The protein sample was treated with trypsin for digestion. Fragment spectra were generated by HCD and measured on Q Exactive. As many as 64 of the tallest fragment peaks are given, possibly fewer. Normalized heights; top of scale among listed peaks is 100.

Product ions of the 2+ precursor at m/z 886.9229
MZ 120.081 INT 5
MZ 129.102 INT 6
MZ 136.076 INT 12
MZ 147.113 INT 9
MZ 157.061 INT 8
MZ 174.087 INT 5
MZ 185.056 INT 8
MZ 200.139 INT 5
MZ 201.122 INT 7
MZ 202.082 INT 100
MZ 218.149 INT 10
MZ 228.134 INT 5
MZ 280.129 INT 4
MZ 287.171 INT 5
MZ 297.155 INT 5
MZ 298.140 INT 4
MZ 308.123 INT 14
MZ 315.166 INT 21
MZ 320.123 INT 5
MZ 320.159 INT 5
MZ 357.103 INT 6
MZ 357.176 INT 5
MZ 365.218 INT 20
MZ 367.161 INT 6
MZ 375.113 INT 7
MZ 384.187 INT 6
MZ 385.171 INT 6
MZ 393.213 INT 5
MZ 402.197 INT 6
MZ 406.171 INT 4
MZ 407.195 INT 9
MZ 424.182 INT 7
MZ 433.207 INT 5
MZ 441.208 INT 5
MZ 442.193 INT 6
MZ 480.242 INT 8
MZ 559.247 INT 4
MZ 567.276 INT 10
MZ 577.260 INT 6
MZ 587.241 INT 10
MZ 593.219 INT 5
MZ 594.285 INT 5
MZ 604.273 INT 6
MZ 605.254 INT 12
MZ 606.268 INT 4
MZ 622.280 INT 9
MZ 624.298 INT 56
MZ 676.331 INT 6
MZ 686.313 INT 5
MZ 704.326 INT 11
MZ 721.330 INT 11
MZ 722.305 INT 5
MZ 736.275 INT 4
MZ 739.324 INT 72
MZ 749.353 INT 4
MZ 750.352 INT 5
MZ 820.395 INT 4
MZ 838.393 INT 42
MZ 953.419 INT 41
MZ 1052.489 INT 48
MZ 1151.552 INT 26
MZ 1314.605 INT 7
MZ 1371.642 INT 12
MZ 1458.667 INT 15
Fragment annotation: b2 (202.082), y7 (739.324), y6 (624.298), y10 (1052.489), y8 (838.393), y9 (953.419), y11 (1151.552), b3 (315.166), y3 (365.218), y14 (1458.667), internal SGY (308.123), b6-NH3 (605.254), imm Y (136.076), y13 (1371.642), b7-NH3 (704.326), y14-NH3++ (721.330), y2 (218.149), y5 (567.276), internal SGYV (407.195), y1 (147.113), b6 (622.280), y4 (480.242), b2-NH3 (185.056), y2-NH3 (201.122), internal N[+0.9840]GSD (375.113), b4 (402.197), b6-H2O (604.273), b4-H2O (384.187), y1-H2O (129.102), b4-NH3 (385.171), b5-NH3 (442.193), b3-H2O (297.155), a3 (287.171), b5-H2O (441.208), a2 (174.087), imm F (120.081), a6 (594.285), y7-NH3 (722.305), internal NL (228.134), y2-H2O (200.139), internal GYV (320.159), b3-NH3 (298.140)
Putative peptide: SNLSGYVVDVN[+0.9840]GSDFAK
Posterior probability: 99%
PTMs: deamidation on N11
Elemental formula: C77H117N19O29
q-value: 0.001
Observed mass: 1771.831 Da